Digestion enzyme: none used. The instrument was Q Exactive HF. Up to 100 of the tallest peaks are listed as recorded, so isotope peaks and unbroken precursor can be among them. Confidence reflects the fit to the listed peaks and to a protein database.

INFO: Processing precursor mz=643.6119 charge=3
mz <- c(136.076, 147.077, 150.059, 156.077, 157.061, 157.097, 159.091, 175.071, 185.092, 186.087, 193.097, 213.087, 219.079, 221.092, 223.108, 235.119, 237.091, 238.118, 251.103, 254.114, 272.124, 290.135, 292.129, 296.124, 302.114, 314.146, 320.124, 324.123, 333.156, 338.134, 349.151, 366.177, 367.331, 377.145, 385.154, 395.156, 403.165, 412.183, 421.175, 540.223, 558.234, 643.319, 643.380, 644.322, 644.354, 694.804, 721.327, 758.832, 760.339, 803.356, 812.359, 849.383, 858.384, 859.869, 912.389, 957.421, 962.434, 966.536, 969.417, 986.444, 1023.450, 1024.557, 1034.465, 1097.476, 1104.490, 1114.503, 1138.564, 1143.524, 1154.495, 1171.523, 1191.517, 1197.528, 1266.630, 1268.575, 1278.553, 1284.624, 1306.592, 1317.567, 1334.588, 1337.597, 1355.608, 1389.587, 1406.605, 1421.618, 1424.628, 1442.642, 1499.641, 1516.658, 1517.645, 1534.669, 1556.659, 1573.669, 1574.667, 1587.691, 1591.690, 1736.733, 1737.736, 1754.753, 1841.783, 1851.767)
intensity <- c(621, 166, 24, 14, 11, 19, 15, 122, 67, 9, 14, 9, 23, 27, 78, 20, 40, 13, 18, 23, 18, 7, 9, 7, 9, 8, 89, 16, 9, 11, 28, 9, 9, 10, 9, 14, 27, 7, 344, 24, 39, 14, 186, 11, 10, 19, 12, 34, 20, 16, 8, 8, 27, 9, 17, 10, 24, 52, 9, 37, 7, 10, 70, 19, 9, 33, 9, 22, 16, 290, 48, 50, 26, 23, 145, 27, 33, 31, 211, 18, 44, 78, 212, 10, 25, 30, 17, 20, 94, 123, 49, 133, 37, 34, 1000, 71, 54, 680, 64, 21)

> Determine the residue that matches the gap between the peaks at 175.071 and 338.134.
The interval measures 163.063 and matches tyrosine (Y), residue mass 163.063.

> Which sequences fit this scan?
{"SSYGQQSSFRQDHPSSM": "confident, 99%"}

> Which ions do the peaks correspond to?
y1 150.06, y2 237.09, y3 324.12, y4 421.18, y5 558.23, y8 957.42, y9 1104.49, y10 1191.52, y11 1278.55, y12 1406.61, y13 1534.67, y14 1591.69, y15 1754.75, y16 1841.78, b2 175.07, b3 338.13, b4 395.16, b14^2 803.36, y2-18 219.08, y4-18 403.17, y5-18 540.22, y12-17 1389.59, y12-18^2 694.80, y13-18 1516.66, y13-17 1517.65, y13-18^2 758.83, y14-18 1573.67, y15-18 1736.73, y16-18^2 912.39, b2-18 157.06, b3-18 320.12, b4-18 377.15, b14-18 1587.69, a2 147.08, internal-PS-28 157.10, internal-PS 185.09, internal-GQ 186.09, internal-YG-28 193.10, internal-YG 221.09, internal-SY-28 223.11, internal-HP 235.12, internal-SY 251.10, internal-PSS-18 254.11, internal-PSS 272.12, internal-GQQ 314.15, internal-YGQ 349.15, Imm-Y 136.08, y14-18 13C 1574.67, y15-18 13C 1737.74